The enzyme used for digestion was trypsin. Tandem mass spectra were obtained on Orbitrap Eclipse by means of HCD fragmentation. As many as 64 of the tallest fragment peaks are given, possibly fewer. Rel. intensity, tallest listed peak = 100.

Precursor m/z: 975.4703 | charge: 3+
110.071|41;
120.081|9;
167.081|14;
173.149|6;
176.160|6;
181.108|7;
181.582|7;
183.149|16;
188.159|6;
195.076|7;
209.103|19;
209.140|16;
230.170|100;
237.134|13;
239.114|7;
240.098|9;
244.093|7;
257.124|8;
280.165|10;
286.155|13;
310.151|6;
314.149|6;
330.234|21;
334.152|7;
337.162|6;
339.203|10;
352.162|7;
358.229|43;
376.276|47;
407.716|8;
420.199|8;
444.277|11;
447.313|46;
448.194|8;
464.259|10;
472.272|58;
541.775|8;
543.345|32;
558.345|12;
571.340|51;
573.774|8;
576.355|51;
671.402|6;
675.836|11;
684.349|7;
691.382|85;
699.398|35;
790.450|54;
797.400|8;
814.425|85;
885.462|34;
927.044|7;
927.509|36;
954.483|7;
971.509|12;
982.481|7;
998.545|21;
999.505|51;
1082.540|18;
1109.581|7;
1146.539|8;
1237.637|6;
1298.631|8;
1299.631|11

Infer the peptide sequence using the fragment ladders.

For precursor m/z 975.4703 and charge 3+: neutral mass 2923.389 Da.

y series | from C-terminus | start H2O + H+ (19.018):
y1 376.276: +357.258 = K(+229.16)
y2 447.313: +71.037 = A
y3 576.355: +129.042 = E
y4 691.382: +115.027 = D
y5 790.450: +99.068 = V
y6 927.509: +137.059 = H
y7 998.545: +71.036 = A
From the end of the y ladder to the whole peptide (MH+): 1925.85 = residues left unassigned

b ladder, starting at 1.007 for a proton, read from the N-terminus:
b1 358.229: +357.222 = Q with the terminal +229.16
b2 472.272: +114.043 = N
b3 571.340: +99.068 = V
b4 699.398: +128.058 = Q
b5 814.425: +115.027 = D
b6 885.462: +71.037 = A
b7 999.505: +114.043 = N
b8 1146.539: +147.034 = M(+15.99)

b 1146.539 plus y 998.545 differs from the neutral mass plus two protons by 780.32 = residues left unassigned

Result: (tmt)-QNVQDANM(ox)<gap 780.32>AHVDEAK(tmt), incomplete where a mass is shown.

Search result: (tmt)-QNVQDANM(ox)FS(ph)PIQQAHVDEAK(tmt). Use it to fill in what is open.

The gap of 780.32 is FS(ph)PIQQ, calculated 780.321.
Whole peptide: calculated 2923.394 Da, measured 2923.389.

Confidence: confident
Labelled peaks:
imm. H	110.071
imm. F	120.081
internal-AH-28	181.108
internal-AH	209.103
internal-HV-28	209.140
whole tag	230.170
internal-HV	237.134
internal-QD	244.093
internal-QQ	257.124
y3-17^2	280.165
a1	330.234
internal-QAH	337.162
internal-PIQ	339.203
internal-HVD	352.162
b1	358.229
y1	376.276
a2	444.277
y2	447.313
y6^2	464.259
b2	472.272
a3	543.345
y3-18	558.345
b3	571.340
y3	576.355
a4	671.402
y4	691.382
b4	699.398
y5	790.450
b5-17	797.400
b5	814.425
b6	885.462
y6	927.509
a7	971.509
b7-17	982.481
y7	998.545
b7	999.505
b8-64	1082.540
y8-17	1109.581
b8	1146.539
y9-17	1237.637